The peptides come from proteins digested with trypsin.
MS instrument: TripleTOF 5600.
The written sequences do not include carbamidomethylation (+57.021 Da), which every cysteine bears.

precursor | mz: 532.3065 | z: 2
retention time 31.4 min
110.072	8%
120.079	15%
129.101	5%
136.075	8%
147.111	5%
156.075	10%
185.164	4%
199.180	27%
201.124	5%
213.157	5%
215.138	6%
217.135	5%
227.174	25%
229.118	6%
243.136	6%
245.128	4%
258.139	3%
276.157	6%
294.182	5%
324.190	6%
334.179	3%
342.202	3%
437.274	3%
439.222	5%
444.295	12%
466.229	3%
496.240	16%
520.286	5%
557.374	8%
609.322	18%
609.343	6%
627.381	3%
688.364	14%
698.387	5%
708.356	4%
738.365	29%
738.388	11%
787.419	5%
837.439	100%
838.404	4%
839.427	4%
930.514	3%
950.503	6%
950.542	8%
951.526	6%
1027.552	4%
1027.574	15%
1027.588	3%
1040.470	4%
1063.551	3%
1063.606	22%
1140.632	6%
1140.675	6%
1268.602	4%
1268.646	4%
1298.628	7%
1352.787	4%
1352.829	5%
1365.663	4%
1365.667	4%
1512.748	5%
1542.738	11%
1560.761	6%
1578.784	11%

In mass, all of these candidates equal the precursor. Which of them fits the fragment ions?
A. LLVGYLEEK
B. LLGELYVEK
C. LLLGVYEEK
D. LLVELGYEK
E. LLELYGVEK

D = LLVELGYEK. Matches (b and y ions) = 6 for A, 5 for B, 5 for C, 9 for D and 5 for E.

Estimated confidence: 0.99
Matched peaks: 129.101 [y1-H2O+], 136.075 [imm(Y)], 147.111 [y1+], 185.164 [internal LV-CO], 199.180 [a2+], 201.124 [internal VE-CO], 213.157 [internal LV], 215.138 [internal EL-CO], 227.174 [b2+], 229.118 [internal VE], 243.136 [internal EL], 276.157 [y2+], 324.190 [internal LVE-H2O], 342.202 [internal LVE], 437.274 [b4-H2O+], 439.222 [y3+], 496.240 [y4+], 609.322 [y5+], 738.365 [y6+], 837.439 [y7+], 950.503 [y8+], 1063.606 [precursor+]